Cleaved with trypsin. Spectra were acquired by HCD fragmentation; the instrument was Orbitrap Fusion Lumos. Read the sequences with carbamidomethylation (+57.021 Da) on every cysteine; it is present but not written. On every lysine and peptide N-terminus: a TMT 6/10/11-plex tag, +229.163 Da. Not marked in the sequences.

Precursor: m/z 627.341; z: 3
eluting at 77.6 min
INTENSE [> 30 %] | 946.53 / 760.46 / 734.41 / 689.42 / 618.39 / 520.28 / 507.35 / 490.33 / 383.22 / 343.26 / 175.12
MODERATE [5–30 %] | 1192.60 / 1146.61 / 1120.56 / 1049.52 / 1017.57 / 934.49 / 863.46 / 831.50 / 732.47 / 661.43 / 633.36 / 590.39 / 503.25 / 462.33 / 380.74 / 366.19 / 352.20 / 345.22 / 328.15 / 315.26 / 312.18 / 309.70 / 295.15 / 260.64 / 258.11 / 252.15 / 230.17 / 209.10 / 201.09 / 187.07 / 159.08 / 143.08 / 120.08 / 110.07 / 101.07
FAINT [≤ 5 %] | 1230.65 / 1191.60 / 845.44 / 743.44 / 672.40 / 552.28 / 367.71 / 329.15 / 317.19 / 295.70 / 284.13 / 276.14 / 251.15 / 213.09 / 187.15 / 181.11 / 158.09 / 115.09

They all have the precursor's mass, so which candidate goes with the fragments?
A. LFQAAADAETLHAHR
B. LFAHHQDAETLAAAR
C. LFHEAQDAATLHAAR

Result: A, LFQAAADAETLHAHR. Matching the b and y ions to the spectrum gives 23 for A, 3 for B and 3 for C.

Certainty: 0.99
Peak assignments: 101.07 -> Q immonium, 110.07 -> H immonium, 115.09 -> AA-CO internal, 120.08 -> F immonium, 143.08 -> AA internal, 158.09 -> y1-NH3, 159.08 -> AD-CO internal, 175.12 -> y1, 181.11 -> HA-CO internal, 187.07 -> AD internal, 201.09 -> AE internal, 209.10 -> HA internal, 230.17 -> intact tag, 251.15 -> LH internal, 258.11 -> AAD internal, 260.64 -> y4 2+, 276.14 -> FQ internal, 295.15 -> y2-NH3, 312.18 -> y2, 315.26 -> a1, 317.19 -> y5 2+, 329.15 -> AAAD internal, 343.26 -> b1, 352.20 -> TLH internal, 366.19 -> y3-NH3, 367.71 -> y6 2+, 383.22 -> y3, 462.33 -> a2, 490.33 -> b2, 503.25 -> y4-NH3, 520.28 -> y4, 590.39 -> a3, 618.39 -> b3, 633.36 -> y5, 661.43 -> a4, 672.40 -> b4-NH3, 689.42 -> b4, 732.47 -> a5, 734.41 -> y6, 743.44 -> b5-NH3, 760.46 -> b5, 831.50 -> b6, 845.44 -> y7-H2O, 863.46 -> y7, 934.49 -> y8, 946.53 -> b7, 1017.57 -> b8, 1049.52 -> y9, 1120.56 -> y10, 1146.61 -> b9, 1191.60 -> y11, 1192.60 -> y11 iso1